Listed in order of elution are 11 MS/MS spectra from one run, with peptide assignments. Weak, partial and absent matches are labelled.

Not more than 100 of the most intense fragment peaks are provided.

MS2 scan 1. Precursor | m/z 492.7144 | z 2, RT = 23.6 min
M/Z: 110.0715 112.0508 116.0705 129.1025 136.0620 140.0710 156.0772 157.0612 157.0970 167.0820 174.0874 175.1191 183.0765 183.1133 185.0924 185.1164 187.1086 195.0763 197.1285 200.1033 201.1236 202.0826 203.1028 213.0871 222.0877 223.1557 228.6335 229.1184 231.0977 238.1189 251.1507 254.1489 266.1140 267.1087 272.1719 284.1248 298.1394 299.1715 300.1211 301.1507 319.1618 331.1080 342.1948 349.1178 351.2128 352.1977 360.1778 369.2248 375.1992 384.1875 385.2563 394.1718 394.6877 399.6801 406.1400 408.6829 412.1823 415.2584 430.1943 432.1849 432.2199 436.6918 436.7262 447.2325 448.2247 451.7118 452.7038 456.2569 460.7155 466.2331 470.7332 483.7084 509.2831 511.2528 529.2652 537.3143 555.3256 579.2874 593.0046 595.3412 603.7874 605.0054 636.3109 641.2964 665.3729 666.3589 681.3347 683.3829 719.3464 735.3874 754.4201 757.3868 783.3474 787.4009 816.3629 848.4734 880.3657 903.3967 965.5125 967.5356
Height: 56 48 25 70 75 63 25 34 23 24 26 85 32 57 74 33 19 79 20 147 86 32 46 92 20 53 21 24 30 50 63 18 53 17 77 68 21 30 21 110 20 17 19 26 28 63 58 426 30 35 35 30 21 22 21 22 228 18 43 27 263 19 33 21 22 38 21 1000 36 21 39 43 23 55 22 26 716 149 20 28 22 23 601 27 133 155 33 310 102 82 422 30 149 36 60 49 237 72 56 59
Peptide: NSM[+15.9949]GFGAER (confidence 0.99)
Modifications: oxidation on M3
Elemental formula: C39H61N13O15S
Error: +1.2 ppm
Protein: Cold shock domain-containing protein E1 (CSDE1, O75534)
Position in protein: 781-789
Measured neutral mass: 983.414 Da
Residues whose order the peaks leave open: N1-S2, A7-E8
Annotation:
| m/z | ion |
|---|---|
| 174.0874 | a2 |
| 175.1191 | y1 |
| 202.0826 | b2 |
| 331.1080 | b3-18 |
| 349.1178 | b3 |
| 375.1992 | y3 |
| 406.1400 | b4 |
| 432.2199 | y4 |
| 460.7155 | p-64^2 |
| 483.7084 | p-18^2 |
| 579.2874 | y5 |
| 636.3109 | y6 |
| 719.3464 | y7-64 |
| 783.3474 | y7 |
Apparently also in the isolation window: ETAQVSPPR, charge 2, m/z 492.76; its peaks: b2 231.0977, y2 272.1719, y3 369.2248, b4 430.1943, y4 456.2569, b5 529.2652, y5 555.3256, y6 683.3829, y7 754.4201

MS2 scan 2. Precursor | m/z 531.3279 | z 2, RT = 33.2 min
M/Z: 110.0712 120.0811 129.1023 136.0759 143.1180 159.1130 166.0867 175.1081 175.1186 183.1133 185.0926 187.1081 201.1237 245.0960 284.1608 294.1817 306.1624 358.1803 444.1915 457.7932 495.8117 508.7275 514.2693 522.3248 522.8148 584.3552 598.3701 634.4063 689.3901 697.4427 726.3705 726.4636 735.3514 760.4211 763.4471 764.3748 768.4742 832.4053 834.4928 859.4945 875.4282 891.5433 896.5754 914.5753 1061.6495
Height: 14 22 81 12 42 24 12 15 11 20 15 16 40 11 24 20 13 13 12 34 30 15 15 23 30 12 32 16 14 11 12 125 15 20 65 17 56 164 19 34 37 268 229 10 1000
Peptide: AVKERIAKF (confidence 0.99)
Modifications: none
Elemental formula: C49H84N14O12
Error: +1.8 ppm
Protein: Heat shock protein 105 kDa (HSPH1, Q92598)
Position in protein: 349-357
Measured neutral mass: 1060.641 Da
Residues whose order the peaks leave open: none
Annotation:
| m/z | ion |
|---|---|
| 120.0811 | imm F |
| 143.1180 | a2 |
| 166.0867 | y1 |
| 294.1817 | y2 |
| 495.8117 | y8^2 |
| 522.3248 | p-18^2 |
| 522.8148 | p-17^2 |
| 584.3552 | b5 |
| 634.4063 | y5 |
| 697.4427 | b6 |
| 763.4471 | y6 |
| 768.4742 | b7 |
| 891.5433 | y7 |
| 896.5754 | b8 |
| 1061.6495 | p |

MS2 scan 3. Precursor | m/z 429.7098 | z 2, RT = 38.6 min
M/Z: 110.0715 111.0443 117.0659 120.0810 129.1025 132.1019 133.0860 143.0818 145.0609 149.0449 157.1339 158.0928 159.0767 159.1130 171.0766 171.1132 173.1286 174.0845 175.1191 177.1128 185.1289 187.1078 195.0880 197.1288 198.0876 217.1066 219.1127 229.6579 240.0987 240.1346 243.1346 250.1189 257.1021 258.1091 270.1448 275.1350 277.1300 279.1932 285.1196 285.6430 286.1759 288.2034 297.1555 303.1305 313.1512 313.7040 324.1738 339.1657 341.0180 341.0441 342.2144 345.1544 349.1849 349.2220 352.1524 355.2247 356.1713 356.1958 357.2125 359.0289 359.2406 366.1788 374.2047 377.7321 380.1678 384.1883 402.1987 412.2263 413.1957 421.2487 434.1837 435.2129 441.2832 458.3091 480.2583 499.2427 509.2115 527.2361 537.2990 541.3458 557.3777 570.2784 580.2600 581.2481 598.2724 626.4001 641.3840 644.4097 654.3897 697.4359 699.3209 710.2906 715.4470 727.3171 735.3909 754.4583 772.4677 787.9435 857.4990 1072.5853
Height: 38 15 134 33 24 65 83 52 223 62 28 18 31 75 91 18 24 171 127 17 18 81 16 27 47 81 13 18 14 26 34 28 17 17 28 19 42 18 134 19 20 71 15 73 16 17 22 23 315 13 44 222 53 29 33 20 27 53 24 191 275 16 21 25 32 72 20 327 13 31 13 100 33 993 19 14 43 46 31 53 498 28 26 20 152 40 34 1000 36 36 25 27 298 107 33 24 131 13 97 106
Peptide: FAHGNAEL (confidence 0.90)
Modifications: none
Elemental formula: C38H55N11O12
Error: +2.2 ppm
Protein: Zinc finger CCCH domain-containing protein 7A (ZC3H7A, Q8IWR0)
Position in protein: 923-930
Measured neutral mass: 857.405 Da
Residues whose order the peaks leave open: F1-A2
Annotation:
| m/z | ion |
|---|---|
| 110.0715 | imm H |
| 120.0810 | imm F |
| 132.1019 | y1 |
| 219.1127 | b2 |
| 243.1346 | y2-18 |
| 356.1713 | b3 |
| 413.1957 | b4 |
| 499.2427 | a5 |
| 527.2361 | b5 |
| 570.2784 | a6 |
| 580.2600 | b6-18 |
| 581.2481 | b6-17 |
| 598.2724 | b6 |
| 699.3209 | a7 |
| 710.2906 | b7-17 |
| 727.3171 | b7 |
Apparently also in the isolation window: SGASVVAIR, charge 2, m/z 430.25; its peaks: b2 145.0609, y1 175.1191, y2 288.2034, b4 303.1305, y3 359.2406, b5 402.1987, y4 458.3091, y5 557.3777, y6 644.4097, y7 715.4470, y8 772.4677

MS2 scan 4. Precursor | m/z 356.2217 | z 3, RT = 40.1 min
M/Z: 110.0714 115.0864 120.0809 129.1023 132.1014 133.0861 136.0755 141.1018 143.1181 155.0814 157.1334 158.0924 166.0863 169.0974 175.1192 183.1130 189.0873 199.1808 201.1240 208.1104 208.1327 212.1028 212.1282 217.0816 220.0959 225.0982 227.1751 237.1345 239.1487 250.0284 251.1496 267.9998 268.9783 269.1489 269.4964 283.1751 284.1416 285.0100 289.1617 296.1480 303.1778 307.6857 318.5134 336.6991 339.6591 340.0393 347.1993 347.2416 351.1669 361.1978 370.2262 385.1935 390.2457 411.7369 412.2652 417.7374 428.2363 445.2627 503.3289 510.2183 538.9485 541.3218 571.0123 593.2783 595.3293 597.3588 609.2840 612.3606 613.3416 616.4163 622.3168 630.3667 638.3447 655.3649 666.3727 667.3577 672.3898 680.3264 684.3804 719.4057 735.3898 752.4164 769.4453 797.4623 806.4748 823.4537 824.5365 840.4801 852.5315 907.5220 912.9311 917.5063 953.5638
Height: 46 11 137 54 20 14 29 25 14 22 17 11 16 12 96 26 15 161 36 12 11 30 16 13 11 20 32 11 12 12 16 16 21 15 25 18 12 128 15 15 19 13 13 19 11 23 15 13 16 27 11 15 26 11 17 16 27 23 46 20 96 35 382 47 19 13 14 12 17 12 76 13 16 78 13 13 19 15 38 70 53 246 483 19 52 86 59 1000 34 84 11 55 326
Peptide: LIAPNINRR (confidence 0.95)
Modifications: none
Elemental formula: C46H83N17O12
Error: +2.4 ppm
Protein: Epithelial-stromal interaction protein 1 (EPSTI1, Q96J88)
Position in protein: 69-77
Measured neutral mass: 1065.643 Da
Residues whose order the peaks leave open: N5-I6, N7-R8
Annotation:
| m/z | ion |
|---|---|
| 141.1018 | internal-AP-28 |
| 158.0924 | y1-17 |
| 169.0974 | internal-AP |
| 175.1192 | y1 |
| 199.1808 | a2 |
| 212.1028 | internal-PN |
| 227.1751 | b2 |
| 336.6991 | y5^2 |
| 428.2363 | y3-17 |
| 445.2627 | y3 |
| 541.3218 | y4-17 |
| 595.3293 | internal-PNINR |
| 655.3649 | y5-17 |
| 672.3898 | y5 |
| 719.4057 | b7-17 |
| 752.4164 | y6-17 |
| 769.4453 | y6 |
| 823.4537 | y7-17 |
| 840.4801 | y7 |
| 953.5638 | y8 |

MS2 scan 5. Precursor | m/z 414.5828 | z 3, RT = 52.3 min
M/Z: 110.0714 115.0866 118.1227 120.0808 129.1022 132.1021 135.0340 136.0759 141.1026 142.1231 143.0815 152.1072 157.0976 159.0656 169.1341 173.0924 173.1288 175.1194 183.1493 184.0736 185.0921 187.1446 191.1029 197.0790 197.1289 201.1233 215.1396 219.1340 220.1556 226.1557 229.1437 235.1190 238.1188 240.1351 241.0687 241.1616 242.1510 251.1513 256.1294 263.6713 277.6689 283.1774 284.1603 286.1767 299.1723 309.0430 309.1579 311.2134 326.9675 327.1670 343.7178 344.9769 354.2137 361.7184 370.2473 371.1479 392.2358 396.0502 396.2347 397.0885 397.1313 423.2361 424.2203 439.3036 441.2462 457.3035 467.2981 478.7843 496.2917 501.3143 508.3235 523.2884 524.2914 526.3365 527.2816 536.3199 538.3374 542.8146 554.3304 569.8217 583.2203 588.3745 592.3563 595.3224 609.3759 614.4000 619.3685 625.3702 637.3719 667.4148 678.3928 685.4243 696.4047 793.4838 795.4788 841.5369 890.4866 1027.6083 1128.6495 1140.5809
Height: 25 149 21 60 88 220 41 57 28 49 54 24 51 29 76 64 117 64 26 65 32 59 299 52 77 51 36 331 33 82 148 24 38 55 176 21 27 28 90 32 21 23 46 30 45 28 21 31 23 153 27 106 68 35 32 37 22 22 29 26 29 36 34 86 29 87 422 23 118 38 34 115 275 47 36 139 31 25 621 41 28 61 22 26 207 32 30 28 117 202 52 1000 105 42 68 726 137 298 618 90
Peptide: LTADARIVINR (confidence 0.85)
Modifications: none
Elemental formula: C53H96N18O16
Error: +1.1 ppm
Protein: Proteasome subunit alpha type-7 (PSMA7, O14818)
Position in protein: 76-86
Measured neutral mass: 1240.727 Da
Residues whose order the peaks leave open: A5-R6, V8-N10
Annotation:
| m/z | ion |
|---|---|
| 175.1194 | y1 |
| 187.1446 | a2 |
| 197.1289 | b2-18 |
| 215.1396 | b2 |
| 286.1767 | b3 |
| 478.7843 | y8^2 |
| 501.3143 | y4 |
| 614.4000 | y5 |
| 841.5369 | y7 |
| 1027.6083 | y9 |
| 1128.6495 | y10 |

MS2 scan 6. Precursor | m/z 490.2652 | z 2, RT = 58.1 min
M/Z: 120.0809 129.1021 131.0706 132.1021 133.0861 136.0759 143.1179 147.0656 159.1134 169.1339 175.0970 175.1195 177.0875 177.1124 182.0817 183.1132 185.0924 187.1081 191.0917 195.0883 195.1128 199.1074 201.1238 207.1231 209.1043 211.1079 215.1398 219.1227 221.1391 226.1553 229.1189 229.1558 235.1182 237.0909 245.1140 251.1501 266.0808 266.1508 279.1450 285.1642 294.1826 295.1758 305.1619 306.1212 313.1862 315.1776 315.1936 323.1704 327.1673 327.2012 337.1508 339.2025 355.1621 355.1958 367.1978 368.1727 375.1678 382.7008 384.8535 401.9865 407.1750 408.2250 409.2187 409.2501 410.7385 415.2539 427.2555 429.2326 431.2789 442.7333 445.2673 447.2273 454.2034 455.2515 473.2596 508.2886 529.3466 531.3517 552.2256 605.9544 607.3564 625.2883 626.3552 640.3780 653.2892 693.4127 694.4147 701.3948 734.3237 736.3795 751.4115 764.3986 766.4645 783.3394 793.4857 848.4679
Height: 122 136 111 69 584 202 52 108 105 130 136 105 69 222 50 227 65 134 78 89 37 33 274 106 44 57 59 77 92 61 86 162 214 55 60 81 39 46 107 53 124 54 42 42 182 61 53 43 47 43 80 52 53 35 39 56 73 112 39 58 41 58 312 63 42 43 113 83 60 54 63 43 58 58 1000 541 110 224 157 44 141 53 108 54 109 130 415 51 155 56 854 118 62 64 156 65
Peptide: EVGSVVSFR (confidence 0.99)
Modifications: none
Elemental formula: C43H70N12O14
Error: +2.4 ppm
Protein: Cleavage stimulation factor subunit 2 tau variant (CSTF2T, Q9H0L4)
Position in protein: 38-46
Measured neutral mass: 978.516 Da
Residues whose order the peaks leave open: E1-V2, G3-S4, S7-F8
Annotation:
| m/z | ion |
|---|---|
| 120.0809 | imm F |
| 175.1195 | y1 |
| 201.1238 | a2 |
| 211.1079 | b2-18 |
| 229.1189 | b2 |
| 295.1758 | y5-18^2 |
| 305.1619 | y2-17 |
| 355.1621 | b4-18 |
| 409.2187 | y3 |
| 508.2886 | y4 |
| 607.3564 | y5 |
| 751.4115 | y7 |

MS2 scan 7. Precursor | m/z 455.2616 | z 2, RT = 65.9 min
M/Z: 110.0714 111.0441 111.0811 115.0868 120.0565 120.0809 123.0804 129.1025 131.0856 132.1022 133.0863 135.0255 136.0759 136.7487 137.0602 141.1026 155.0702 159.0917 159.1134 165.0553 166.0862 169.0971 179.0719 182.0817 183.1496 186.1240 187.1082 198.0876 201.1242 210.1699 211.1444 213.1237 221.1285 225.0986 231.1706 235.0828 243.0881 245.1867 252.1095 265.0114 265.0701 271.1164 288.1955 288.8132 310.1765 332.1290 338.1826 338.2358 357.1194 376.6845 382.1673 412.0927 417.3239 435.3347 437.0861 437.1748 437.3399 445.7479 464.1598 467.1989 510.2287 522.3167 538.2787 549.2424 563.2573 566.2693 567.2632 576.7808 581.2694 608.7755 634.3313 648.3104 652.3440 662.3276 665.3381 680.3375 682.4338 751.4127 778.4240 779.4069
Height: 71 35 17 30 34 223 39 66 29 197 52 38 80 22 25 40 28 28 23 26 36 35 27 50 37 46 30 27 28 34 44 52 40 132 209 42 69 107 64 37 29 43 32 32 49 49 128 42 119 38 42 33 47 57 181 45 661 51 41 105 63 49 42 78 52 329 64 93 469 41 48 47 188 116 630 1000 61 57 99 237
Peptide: NHSGAVVLL (confidence 0.90); alternatively NHKGEVLI (confidence 0.05)
Another sequence also explains some of the peaks.
Modifications: none
Elemental formula: C40H68N12O12
Error: +0.7 ppm
Protein: Integrin alpha-6 (ITGA6, P23229)
Position in protein: 323-331
Measured neutral mass: 908.509 Da
Residues whose order the peaks leave open: N1-H2, S3-A5
Annotation, taking the likeliest candidate:
| m/z | ion |
|---|---|
| 110.0714 | imm H |
| 132.1022 | y1 |
| 225.0986 | b5-18^2 |
| 235.0828 | b2-17 |
| 245.1867 | y2 |
| 252.1095 | b2 |
| 467.1989 | b5 |
| 549.2424 | b6-17 |
| 566.2693 | b6 |
| 648.3104 | b7-17 |
| 665.3381 | b7 |
| 778.4240 | b8 |

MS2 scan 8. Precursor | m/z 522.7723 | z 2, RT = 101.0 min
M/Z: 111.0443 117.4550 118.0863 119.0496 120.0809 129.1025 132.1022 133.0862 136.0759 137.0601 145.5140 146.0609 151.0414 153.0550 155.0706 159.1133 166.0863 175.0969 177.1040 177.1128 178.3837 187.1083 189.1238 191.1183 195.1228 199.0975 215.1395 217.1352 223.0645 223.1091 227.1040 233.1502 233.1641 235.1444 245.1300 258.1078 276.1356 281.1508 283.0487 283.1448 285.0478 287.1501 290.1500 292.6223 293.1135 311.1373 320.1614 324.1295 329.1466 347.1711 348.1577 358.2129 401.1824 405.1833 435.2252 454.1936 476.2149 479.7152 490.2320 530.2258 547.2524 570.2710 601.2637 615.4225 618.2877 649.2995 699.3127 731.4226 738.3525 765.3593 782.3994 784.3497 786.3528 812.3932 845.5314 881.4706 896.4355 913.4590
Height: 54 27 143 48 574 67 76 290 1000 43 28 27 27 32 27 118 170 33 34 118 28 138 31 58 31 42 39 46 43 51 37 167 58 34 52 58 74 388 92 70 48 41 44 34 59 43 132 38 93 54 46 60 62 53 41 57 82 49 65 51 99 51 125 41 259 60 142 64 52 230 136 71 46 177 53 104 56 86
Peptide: EHGVFEITL (confidence 0.90)
Modifications: none
Elemental formula: C48H73N11O15
Error: +1.2 ppm
Protein: FRAS1-related extracellular matrix protein 1 (FREM1, Q5H8C1)
Position in protein: 1491-1499
Measured neutral mass: 1043.530 Da
Residues whose order the peaks leave open: E1-G3, V4-F5
Annotation:
| m/z | ion |
|---|---|
| 120.0809 | imm F |
| 132.1022 | y1 |
| 215.1395 | y2-18 |
| 233.1502 | y2 |
| 324.1295 | b3 |
| 405.1833 | b4-18 |
| 570.2710 | b5 |
| 699.3127 | b6 |
| 812.3932 | b7 |
| 913.4590 | b8 |

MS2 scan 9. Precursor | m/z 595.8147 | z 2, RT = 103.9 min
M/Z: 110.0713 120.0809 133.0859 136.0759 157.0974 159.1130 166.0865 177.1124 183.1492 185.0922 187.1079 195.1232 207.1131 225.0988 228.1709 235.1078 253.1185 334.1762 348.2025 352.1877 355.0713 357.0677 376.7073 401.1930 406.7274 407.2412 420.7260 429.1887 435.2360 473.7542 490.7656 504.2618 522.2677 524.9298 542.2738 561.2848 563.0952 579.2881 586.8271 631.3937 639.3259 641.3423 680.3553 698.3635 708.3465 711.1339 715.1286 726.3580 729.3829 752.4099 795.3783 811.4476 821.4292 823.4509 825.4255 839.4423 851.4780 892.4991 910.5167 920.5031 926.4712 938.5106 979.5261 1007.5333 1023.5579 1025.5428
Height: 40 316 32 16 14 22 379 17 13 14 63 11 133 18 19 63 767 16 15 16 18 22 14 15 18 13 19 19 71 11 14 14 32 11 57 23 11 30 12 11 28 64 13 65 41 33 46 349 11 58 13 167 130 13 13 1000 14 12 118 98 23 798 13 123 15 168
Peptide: SPIHSGFLVSF (confidence 0.98)
Modifications: none
Elemental formula: C57H83N13O15
Error: +1.4 ppm
Measured neutral mass: 1189.615 Da
Residues whose order the peaks leave open: S1-P2, I3-H4
Annotation:
| m/z | ion |
|---|---|
| 110.0713 | imm H |
| 120.0809 | imm F |
| 157.0974 | a2 |
| 159.1130 | internal-VS-28 |
| 166.0865 | y1 |
| 185.0922 | b2 |
| 187.1079 | internal-VS |
| 225.0988 | internal-HS |
| 235.1078 | y2-18 |
| 253.1185 | y2 |
| 334.1762 | y3-18 |
| 348.2025 | internal-PIH |
| 352.1877 | y3 |
| 407.2412 | a4 |
| 429.1887 | internal-HSGF |
| 435.2360 | b4 |
| 504.2618 | b5-18 |
| 522.2677 | b5 |
| 579.2881 | b6 |
| 639.3259 | internal-PIHSGF |
| 698.3635 | a7 |
| 708.3465 | b7-18 |
| 726.3580 | b7 |
| 811.4476 | a8 |
| 821.4292 | b8-18 |
| 839.4423 | b8 |
| 910.5167 | a9 |
| 920.5031 | b9-18 |
| 938.5106 | b9 |
| 1007.5333 | b10-18 |
| 1025.5428 | b10 |

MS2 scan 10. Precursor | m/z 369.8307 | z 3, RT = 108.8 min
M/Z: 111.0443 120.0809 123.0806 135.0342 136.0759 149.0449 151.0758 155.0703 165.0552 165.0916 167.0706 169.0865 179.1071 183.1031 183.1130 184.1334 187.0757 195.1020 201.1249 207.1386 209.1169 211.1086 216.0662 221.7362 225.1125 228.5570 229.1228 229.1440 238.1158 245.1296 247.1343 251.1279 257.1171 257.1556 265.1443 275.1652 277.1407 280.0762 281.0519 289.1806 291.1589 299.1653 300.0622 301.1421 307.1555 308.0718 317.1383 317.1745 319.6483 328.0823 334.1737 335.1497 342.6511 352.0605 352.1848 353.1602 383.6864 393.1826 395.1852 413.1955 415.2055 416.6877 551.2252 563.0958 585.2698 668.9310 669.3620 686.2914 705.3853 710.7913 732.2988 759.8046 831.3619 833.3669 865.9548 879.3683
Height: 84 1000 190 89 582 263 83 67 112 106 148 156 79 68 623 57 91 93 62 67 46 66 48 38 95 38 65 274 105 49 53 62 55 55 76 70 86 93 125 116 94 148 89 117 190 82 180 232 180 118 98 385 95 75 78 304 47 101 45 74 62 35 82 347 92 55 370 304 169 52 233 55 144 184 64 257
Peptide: unidentified
Measured neutral mass: 1106.470 Da

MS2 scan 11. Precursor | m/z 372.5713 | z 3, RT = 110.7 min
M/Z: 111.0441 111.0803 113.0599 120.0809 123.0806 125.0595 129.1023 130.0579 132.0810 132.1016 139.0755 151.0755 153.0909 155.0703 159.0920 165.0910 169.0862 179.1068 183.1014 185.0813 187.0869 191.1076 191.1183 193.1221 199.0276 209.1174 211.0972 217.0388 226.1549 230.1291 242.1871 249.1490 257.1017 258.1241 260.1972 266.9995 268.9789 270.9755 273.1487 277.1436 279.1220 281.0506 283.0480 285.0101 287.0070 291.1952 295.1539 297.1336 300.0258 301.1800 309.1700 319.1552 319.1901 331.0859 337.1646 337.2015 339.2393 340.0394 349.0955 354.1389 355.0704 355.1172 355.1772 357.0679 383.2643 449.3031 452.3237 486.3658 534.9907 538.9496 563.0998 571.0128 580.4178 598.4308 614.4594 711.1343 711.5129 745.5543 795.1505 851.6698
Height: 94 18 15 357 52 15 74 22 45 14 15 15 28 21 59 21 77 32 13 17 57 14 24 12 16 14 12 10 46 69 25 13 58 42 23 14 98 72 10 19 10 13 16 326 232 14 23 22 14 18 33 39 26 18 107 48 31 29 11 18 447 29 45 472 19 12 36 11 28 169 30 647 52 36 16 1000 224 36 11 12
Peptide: FAWPKILKI (confidence 0.90)
Modifications: none
Elemental formula: C58H90N12O10
Error: +1.6 ppm
Measured neutral mass: 1114.692 Da
Residues whose order the peaks leave open: F1-A2
Annotation:
| m/z | ion |
|---|---|
| 120.0809 | imm F |
| 132.1016 | y1 |
| 159.0920 | imm W |
| 191.1183 | a2 |
| 242.1871 | y2-18 |
| 260.1972 | y2 |
| 449.3031 | y7^2 |
| 486.3658 | y4 |
| 614.4594 | y5 |
| 711.5129 | y6 |

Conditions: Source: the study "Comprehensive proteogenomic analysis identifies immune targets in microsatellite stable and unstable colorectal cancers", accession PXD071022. The sample was taken from Homo sapiens. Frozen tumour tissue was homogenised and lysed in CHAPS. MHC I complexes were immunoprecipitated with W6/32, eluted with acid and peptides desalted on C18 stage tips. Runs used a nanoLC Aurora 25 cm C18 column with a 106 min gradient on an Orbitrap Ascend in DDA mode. The sample: material: primary tumor tissue (colon); clinical group: colorectal adenocarcinoma; extract: HLA class I peptides (W6/32 immunoprecipitation). Measurement was carried out with no protease digestion. These spectra were measured on Orbitrap Ascend.